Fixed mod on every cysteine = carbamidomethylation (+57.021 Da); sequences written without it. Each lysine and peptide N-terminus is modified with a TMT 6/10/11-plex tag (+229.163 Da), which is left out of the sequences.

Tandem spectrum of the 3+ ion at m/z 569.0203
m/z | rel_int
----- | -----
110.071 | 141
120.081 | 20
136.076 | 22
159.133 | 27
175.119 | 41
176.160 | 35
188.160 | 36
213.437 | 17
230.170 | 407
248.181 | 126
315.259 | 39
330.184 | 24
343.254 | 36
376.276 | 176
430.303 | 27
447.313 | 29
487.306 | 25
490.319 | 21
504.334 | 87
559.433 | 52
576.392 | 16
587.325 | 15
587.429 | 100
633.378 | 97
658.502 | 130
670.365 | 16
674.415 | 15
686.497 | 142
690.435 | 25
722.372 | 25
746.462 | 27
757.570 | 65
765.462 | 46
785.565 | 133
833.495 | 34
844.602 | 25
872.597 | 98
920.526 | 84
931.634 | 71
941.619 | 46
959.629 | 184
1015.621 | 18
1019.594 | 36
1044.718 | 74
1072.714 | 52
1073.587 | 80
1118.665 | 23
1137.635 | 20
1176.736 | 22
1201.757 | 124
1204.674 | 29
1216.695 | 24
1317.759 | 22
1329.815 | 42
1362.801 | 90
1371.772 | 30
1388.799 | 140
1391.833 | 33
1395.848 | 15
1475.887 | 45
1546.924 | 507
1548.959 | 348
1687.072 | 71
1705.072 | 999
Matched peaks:
y1 +K: 376.276
y3 +SL: 576.392
y4 +N: 690.435
y6 +KE: 1176.736
y8 +GE: 1362.801
b1 +I: 343.254
b5: 1015.621
b7 +NS: 1216.695
a1: 315.259
tag ion: 230.170
Leading candidate: IGEKENSLK, 85%
Modified residues: only the fixed ones
Intensity explained: 15%
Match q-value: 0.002
Cleavage: one end was not made by the enzyme
Order not fixed by the main ion series: G2-E3, K4-E5

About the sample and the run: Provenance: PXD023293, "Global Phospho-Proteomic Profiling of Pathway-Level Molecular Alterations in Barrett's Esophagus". This one is from Homo sapiens. Recorded for this sample: material: esophageal biopsy; multiplexed: Barrett's esophagus, paired adjacent normal and non-Barrett's control biopsies. Enzyme: trypsin. Instrument for these spectra: Q Exactive HF-X. Processing: isotope clusters collapsed and converted to charge 1; other peaks left as measured.